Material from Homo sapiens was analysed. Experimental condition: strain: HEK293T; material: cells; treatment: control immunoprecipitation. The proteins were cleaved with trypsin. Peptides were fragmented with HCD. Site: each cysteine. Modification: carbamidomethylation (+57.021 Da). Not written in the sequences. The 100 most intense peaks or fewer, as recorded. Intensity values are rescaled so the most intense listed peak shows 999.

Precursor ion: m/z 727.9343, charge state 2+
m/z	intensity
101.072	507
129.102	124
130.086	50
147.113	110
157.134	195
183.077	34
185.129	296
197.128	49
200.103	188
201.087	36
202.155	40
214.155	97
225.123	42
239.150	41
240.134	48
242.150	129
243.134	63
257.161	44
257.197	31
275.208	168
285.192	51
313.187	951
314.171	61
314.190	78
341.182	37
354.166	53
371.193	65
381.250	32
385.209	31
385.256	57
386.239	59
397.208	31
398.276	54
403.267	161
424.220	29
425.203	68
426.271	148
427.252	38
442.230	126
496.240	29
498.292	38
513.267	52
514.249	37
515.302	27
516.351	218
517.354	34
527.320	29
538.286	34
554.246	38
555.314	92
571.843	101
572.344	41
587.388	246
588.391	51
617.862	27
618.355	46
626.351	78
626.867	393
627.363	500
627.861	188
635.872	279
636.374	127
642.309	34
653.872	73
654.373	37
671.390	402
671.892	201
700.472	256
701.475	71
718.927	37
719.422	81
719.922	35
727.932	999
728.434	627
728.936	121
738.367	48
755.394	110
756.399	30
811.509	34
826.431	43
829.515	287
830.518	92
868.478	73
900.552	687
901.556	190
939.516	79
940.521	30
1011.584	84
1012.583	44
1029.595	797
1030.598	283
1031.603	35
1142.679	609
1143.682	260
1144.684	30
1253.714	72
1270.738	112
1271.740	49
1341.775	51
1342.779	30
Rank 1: IAQLEAELALQKK
Posterior probability: 99%
Calculated monoisotopic mass: 1453.8504 Da
Precursor mass error: +2.5 ppm
Matched intensity: 94%
From protein: Pre-mRNA-splicing regulator WTAP (WTAP, Q15007)
Position in protein: 180-192
Order not fixed by the main ion series: none
Peak identities:
| m/z | ion |
|---|---|
| 147.113 | y1 |
| 275.208 | y2 |
| 403.267 | y3 |
| 516.351 | y4 |
| 587.388 | y5 |
| 700.472 | y6 |
| 829.515 | y7 |
| 900.552 | y8 |
| 1029.595 | y9 |
| 515.302 | y9(2+) |
| 1142.679 | y10 |
| 571.843 | y10(2+) |
| 1270.738 | y11 |
| 635.872 | y11(2+) |
| 1341.775 | y12 |
| 671.390 | y12(2+) |
| 185.129 | b2 |
| 313.187 | b3 |
| 426.271 | b4 |
| 555.314 | b5 |
| 626.351 | b6 |
| 755.394 | b7 |
| 868.478 | b8 |
| 939.516 | b9 |
| 129.102 | y1-H2O |
| 130.086 | y1-NH3 |
| 257.197 | y2-H2O |
| 385.256 | y3-H2O |
| 386.239 | y3-NH3 |
| 811.509 | y7-H2O |
| 1011.584 | y9-H2O |
| 1253.714 | y11-NH3 |
| 626.867 | y11-H2O(2+) |
| 627.363 | y11-NH3(2+) |
| 538.286 | b5-NH3 |
| 738.367 | b7-NH3 |
| 157.134 | a2 |
| 285.192 | a3 |
| 398.276 | a4 |
| 527.320 | a5 |
| 718.927 | prec-H2O(2+) |
| 719.422 | prec-NH3(2+) |
| 727.932 | prec(2+) |
| 183.077 | internal EA-H2O |
| 200.103 | internal AQ |
| 201.087 | internal EA |
| 214.155 | internal QL-CO |
| 225.123 | internal LE-H2O |
| 242.150 | internal QL |
| 243.134 | internal LE |
| 257.161 | internal QK |
| 314.171 | internal LEA |
| 371.193 | internal QLE |
| 385.209 | internal AELA |
| 427.252 | internal ELAL |
| 442.230 | internal AQLE |
| 101.072 | immonium Q |
| 314.190 | b3+i |
| 517.354 | y4+i |
| 572.344 | y10(2+)+i |
| 588.391 | y5+i |
| 627.861 | y11-NH3(2+)+i |
| 636.374 | y11(2+)+i |
| 671.892 | y12(2+)+i |
| 701.475 | y6+i |
| 719.922 | prec-NH3(2+)+i |
| 728.434 | prec(2+)+i |
| 728.936 | prec(2+)+2i |
| 756.399 | b7+i |
| 830.518 | y7+i |
| 901.556 | y8+i |
| 940.521 | b9+i |
| 1012.583 | y9-H2O+i |
| 1030.598 | y9+i |
| 1031.603 | y9+2i |
| 1143.682 | y10+i |
| 1144.684 | y10+2i |
| 1271.740 | y11+i |
| 1342.779 | y12+i |